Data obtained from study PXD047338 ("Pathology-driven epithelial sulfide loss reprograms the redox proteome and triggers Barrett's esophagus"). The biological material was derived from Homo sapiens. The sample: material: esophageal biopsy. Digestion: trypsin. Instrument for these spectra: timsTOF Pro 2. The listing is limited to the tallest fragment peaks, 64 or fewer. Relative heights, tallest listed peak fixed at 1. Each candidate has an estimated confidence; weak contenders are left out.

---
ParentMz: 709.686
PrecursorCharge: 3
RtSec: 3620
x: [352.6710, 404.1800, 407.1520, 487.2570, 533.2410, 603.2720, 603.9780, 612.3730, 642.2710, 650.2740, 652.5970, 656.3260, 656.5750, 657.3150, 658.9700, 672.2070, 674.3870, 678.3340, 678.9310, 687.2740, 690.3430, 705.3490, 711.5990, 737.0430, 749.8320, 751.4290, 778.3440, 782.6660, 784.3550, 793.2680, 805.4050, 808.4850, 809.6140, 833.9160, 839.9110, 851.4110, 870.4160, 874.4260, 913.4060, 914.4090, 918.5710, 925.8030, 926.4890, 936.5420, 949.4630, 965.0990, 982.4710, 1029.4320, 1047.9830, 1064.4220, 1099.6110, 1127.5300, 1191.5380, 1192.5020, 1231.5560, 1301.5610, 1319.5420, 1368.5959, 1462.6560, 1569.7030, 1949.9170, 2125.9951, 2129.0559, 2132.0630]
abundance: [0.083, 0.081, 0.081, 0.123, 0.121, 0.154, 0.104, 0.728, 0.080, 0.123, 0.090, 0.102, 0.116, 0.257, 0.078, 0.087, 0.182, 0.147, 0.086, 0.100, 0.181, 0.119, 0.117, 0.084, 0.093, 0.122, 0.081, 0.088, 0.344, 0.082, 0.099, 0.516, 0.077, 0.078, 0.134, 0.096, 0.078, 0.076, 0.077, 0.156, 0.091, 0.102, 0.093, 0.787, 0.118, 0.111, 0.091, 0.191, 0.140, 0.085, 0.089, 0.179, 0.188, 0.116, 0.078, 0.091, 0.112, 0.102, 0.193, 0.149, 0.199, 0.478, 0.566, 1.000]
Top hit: KQLIEPVQYDEQGM[+15.9949]AFSK
How sure: 0.90
PTMs: oxidation on M14
Calculated mass: 2126.0354 Da
Organism: Homo sapiens
Order not shown by the fragments: K1-E5, P6-V7, Q12-K18
Fragment annotation: 407.1520 = QYD internal; 603.2720 = PVQYD internal; 612.3730 = b5; 749.8320 = y13-NH3²⁺; 784.3550 = y7; 808.4850 = b7; 870.4160 = y15-H2O²⁺; 913.4060 = y8; 936.5420 = b8; 982.4710 = b17-NH3²⁺; 1099.6110 = b9; 1301.5610 = y11-H2O; 1319.5420 = y11